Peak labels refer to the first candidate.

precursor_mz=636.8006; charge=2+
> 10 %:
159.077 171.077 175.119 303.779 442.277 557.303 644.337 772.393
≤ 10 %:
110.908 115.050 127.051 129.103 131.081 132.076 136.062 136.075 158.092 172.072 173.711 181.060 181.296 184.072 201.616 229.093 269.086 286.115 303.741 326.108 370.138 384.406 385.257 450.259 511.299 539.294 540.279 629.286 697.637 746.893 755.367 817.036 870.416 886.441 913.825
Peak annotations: 175.119 y1 +R; 385.257 y3 +PL; 442.277 y4 +G; 557.303 y5 +N(+0.98); 644.337 y6 +S; 772.393 y7 +Q; 886.441 y8 +N; 159.077 b2 +TG; 158.092 y1-NH3; 540.279 y5-NH3; 755.367 y7-NH3; 370.138 b5-NH3; 131.081 a2; 115.050 internal-GG; 172.072 internal-GN; 229.093 internal-NN; 286.115 internal-GNN
Best hit: TGGGNNQSN(+0.98)GPLR (99%)
Mass error: +0.9 ppm
Matched intensity: 63%
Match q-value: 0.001
Organism: Drosophila melanogaster
Precursor neutral mass: 1271.587 Da

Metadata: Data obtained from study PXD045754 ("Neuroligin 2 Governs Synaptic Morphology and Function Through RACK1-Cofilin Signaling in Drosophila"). Sample: Drosophila melanogaster. Conditions of this sample: extract: affinity pull-down. Proteolysis was carried out with trypsin. Spectra were acquired by HCD fragmentation; the instrument was Q Exactive.